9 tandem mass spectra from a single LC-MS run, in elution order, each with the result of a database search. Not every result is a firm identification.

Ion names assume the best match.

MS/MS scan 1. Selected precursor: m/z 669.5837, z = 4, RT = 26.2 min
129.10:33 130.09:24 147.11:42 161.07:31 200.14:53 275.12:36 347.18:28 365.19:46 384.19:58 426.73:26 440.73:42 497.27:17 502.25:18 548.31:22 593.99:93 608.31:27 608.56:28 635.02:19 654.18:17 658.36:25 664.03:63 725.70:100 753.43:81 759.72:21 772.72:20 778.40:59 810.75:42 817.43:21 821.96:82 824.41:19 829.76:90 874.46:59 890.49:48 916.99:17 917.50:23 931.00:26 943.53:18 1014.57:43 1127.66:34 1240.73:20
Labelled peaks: nothing assigned
Assignment: no confident match
Several fragments fit a peptide of similar m/z: NIHHHQILAINRGENLK [z=3] - y1 147.11, b3 365.19, b4 502.25, y8 943.53, y9 1014.57, y10 1127.66, y11 1240.73

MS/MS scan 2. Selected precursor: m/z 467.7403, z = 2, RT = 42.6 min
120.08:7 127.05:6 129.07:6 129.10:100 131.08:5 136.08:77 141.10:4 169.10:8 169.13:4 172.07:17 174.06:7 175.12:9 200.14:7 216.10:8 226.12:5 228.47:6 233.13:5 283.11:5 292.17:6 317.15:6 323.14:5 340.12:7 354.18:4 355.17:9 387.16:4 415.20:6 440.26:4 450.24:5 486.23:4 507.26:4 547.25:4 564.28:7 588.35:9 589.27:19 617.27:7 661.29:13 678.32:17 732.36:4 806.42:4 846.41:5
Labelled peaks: nothing assigned
Assignment: none found

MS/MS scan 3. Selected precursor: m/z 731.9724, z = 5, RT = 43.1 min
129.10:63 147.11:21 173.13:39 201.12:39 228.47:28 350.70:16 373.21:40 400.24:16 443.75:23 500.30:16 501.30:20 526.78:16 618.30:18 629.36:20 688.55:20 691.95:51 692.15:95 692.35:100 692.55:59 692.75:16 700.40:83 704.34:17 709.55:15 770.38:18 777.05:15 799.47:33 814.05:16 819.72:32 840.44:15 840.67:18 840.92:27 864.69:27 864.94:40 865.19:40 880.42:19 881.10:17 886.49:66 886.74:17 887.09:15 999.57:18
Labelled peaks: nothing assigned
Assignment: not identified

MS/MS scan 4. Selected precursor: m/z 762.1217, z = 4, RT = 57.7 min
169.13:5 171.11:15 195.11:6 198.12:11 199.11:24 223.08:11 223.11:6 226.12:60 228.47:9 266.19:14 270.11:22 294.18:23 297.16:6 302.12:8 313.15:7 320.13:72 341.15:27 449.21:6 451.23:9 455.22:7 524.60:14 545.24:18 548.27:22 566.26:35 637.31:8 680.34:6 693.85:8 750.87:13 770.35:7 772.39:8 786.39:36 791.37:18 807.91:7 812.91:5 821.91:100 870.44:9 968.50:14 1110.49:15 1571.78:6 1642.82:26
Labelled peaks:
  223.08 y2 +TC
  320.13 y3 +P
  545.24 y5 +PQ
  770.35 y7 +PQ
  1110.49 y11
  199.11 b2 +TP
  637.31 b12 2+
  693.85 b13 2+ +L
  750.87 b15 2+ +GG
  1571.78 b16 +A
  786.39 b16 2+
  524.60 b16 3+
  1642.82 b17 +A
  821.91 b17 2+
  548.27 b17 3+
  870.44 b18 2+ +P
  968.50 b20 2+ +PV
  302.12 y3-H2O
  812.91 b17-H2O 2+
  171.11 a2
  195.11 internal PP
  198.12 internal PQ-CO
  226.12 internal PQ
  270.11 internal PGD
  294.18 internal PPV
  297.16 internal PAQ
  341.15 internal PGDA
  451.23 internal PQPQ
  566.26 internal PGDAPQ
Assignment: TPAQLAGHMQTHLGGAAPPVPGDAPQPQPTC
Certainty: fairly high
Chemical formula: C131H205N39O41S2 | Bond coverage: 12 of 30 | From protein: Isoform 2 of Myc-associated zinc finger protein (MAZ, P56270-2) | Location: 463-493

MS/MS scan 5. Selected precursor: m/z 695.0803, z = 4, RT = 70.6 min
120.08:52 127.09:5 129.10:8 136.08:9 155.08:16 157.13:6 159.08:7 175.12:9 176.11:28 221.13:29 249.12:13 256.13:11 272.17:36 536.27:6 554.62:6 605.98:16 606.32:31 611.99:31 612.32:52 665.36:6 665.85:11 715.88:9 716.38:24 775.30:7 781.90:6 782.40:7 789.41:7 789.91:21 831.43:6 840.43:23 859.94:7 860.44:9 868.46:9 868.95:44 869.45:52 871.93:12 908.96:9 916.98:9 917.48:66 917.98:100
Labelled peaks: nothing assigned
Assignment: no reliable match

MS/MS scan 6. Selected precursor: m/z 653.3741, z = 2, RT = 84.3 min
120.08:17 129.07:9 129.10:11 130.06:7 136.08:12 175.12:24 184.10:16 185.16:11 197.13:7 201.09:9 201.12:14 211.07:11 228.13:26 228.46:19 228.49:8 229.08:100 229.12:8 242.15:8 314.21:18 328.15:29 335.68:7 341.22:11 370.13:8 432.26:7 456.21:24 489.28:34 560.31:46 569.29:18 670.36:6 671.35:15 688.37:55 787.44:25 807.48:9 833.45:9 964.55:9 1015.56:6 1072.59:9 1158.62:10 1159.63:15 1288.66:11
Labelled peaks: nothing assigned
Assignment: no confident match

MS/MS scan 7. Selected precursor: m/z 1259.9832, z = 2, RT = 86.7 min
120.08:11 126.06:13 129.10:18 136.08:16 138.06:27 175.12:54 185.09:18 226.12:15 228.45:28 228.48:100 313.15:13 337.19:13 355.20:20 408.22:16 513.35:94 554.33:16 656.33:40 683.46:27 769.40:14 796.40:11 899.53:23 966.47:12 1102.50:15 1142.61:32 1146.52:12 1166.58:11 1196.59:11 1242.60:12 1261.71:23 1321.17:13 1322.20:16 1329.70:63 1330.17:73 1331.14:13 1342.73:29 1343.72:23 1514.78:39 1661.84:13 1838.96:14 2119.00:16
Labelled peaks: nothing assigned
Assignment: no peptide assigned
Several fragments fit a peptide of similar m/z: LGTTAGQMCSGLPGLSSVDINNFGDSINESEGIPLKR [z=3] - y1 175.12, y4 513.35, y6 683.46, y8 899.53, y12 1342.73, y14 1514.78, y15 1661.84

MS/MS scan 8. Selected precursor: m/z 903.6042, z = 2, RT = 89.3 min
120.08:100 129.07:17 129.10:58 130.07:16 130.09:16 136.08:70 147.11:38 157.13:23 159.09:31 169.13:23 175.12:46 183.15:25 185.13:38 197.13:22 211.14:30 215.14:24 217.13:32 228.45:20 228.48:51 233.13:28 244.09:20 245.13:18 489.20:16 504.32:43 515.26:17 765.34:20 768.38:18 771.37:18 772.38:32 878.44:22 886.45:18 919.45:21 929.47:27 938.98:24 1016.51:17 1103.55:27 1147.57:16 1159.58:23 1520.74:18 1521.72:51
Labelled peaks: nothing assigned
Assignment: no confident match

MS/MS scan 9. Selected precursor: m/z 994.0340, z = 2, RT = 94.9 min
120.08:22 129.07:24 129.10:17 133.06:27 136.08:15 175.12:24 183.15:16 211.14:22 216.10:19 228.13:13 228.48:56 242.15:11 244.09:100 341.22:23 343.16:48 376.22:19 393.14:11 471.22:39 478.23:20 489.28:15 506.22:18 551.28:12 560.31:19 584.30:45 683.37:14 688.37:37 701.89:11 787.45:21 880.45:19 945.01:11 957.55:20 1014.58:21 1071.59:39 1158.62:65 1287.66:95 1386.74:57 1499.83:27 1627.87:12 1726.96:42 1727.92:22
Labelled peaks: nothing assigned
Assignment: not identified

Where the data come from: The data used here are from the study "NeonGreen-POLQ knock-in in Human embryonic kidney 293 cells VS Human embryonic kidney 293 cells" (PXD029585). The specimen is from Homo sapiens. Experimental condition: strain: HEK-293T; material: nuclear extract; extract: mNeonGreen-Trap immunoprecipitation. Digest: trypsin. Fragmentation by HCD; spectra measured on Orbitrap Exploris 480.